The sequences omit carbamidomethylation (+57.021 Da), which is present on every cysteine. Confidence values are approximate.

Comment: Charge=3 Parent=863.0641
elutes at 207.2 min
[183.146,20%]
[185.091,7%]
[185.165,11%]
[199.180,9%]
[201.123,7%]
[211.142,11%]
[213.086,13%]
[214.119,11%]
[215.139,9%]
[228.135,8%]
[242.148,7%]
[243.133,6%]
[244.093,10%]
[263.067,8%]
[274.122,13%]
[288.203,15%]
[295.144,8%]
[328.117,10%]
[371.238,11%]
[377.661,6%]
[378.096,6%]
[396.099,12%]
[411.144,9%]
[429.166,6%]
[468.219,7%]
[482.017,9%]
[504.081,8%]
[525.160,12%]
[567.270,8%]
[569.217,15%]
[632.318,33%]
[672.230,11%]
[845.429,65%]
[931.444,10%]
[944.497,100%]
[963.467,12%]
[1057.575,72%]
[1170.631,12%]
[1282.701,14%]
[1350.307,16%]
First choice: FFM(ox)DDIPDDTGM(ox)ILVNVFYFR
Confidence: fairly high, 90%
Mods: oxidation on M3 and oxidation on M12
Elemental formula: C120H171N25O35S2
Bonds covered: 7 of 20
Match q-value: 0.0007
Fragment assignments:
243.133 → y3++
632.318 → y4
845.429 → y6
944.497 → y7
1057.575 → y8
295.144 → b2
672.230 → b5
468.219 → y3-NH3
185.091 → internal-PD-CO
211.142 → internal-IP
213.086 → internal-PD
214.119 → internal-VN
263.067 → internal-M(ox)D
378.096 → internal-M(ox)DD
525.160 → internal-FM(ox)DD

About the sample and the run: Organism of origin: Schistosoma mansoni. Sample conditions: material: male head; time: adult, 45 days after mouse infection; sex: male. For digestion, trypsin was used.